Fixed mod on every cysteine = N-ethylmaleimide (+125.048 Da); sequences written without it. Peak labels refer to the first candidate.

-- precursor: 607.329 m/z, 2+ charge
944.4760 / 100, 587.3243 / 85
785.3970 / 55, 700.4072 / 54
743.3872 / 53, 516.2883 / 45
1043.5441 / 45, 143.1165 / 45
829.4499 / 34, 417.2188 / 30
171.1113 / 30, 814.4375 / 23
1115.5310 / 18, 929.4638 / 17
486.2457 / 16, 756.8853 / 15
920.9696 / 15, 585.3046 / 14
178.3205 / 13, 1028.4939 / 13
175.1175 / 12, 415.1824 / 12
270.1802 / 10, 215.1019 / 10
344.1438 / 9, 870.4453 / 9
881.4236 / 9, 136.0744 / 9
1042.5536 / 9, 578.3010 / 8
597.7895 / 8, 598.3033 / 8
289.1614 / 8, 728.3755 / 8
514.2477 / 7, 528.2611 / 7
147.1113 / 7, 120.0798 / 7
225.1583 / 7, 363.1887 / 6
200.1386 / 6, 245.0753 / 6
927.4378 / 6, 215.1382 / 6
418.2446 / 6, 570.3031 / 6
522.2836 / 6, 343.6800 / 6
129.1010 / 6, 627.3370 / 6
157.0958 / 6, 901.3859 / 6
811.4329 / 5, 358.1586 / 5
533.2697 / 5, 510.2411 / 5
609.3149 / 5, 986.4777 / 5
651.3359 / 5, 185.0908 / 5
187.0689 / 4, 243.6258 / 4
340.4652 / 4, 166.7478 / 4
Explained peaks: y1 +R at 175.1175 | y2 +N at 289.1614 | y3 +Q at 417.2188 | y4 +V at 516.2883 | y5 +A at 587.3243 | y6 +L at 700.4072 | y7 +E at 829.4499 | y8 +D at 944.4760 | y9 +V at 1043.5441 | b2 +GI at 171.1113 | b3 +V at 270.1802 | b5 +DE at 514.2477 | b6 +L at 627.3370 | y5-NH3 at 570.3031 | y7-H2O at 811.4329 | b6-H2O at 609.3149 | a2 at 143.1165 | internal-VD at 215.1019 | internal-DE at 245.0753 | internal-VDE at 344.1438 | internal-DEL at 358.1586
Interpretation: GIVDELAVQNR (99%)
Modifications: none | Calculated monoisotopic mass: 1212.6463 Da | Matched intensity: 55% | Bonds covered: 9 of 10 | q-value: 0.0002 | Precursor neutral mass: 1212.643 Da | Residues whose order the peaks leave open: G1-I2

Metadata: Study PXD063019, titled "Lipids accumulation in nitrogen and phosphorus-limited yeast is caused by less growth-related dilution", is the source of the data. The study's record names Yarrowia lipolytica and Rhodotorula toruloides. Conditions of this sample: strain: IFO0880; material: cells; method: label-free data-dependent acquisition, Orbitrap Fusion Lumos. Enzymatic digestion was performed using trypsin. Note that fragmentation was by HCD.